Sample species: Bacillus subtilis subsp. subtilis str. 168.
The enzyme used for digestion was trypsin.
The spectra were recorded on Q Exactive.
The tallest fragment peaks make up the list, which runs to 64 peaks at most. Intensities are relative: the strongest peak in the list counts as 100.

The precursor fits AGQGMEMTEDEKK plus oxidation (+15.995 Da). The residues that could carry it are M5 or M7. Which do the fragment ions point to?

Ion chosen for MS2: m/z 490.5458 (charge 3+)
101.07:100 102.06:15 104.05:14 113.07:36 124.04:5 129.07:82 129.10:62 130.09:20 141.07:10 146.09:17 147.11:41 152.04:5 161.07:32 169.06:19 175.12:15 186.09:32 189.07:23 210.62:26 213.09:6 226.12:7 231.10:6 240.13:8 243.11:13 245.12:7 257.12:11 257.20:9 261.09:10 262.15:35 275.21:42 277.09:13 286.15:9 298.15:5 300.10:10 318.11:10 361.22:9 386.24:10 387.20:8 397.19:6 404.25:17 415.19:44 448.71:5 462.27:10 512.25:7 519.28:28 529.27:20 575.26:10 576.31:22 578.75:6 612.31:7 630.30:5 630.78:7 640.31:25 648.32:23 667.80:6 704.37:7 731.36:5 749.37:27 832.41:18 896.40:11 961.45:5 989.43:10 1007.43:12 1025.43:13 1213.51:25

The peptide is AGQGMEM[Oxidation]TEDEKK; the site is M7. There is a fit between y7^2 at 448.71, y7 at 896.40 and y8 at 1025.43 and M7, and none between y7^2 at 448.71, y7 at 896.40 and y8 at 1025.43 and M5.

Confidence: 99%
What each peak is: 101.07 = a2 | 102.06 = E immonium | 104.05 = M immonium | 129.07 = b2 | 129.10 = y1-H2O | 130.09 = y1-NH3 | 147.11 = y1 | 161.07 = internal GM-CO | 186.09 = internal GQ | 189.07 = internal GM | 213.09 = internal TE-H2O | 231.10 = internal TE | 243.11 = internal GQG | 257.12 = b3 | 257.20 = y2-H2O | 261.09 = internal ME | 275.21 = y2 | 277.09 = internal EM[Oxidation] | 300.10 = internal GME-H2O | 318.11 = internal GME | 386.24 = y3-H2O | 404.25 = y3 | 448.71 = y7^2 | 519.28 = y4 | 578.75 = y9^2 | 630.30 = y5-H2O | 648.32 = y5 | 731.36 = y6-H2O | 749.37 = y6 | 832.41 = y7-CH4SO | 896.40 = y7 | 961.45 = y8-CH4SO | 1007.43 = y8-H2O | 1025.43 = y8 | 1213.51 = y10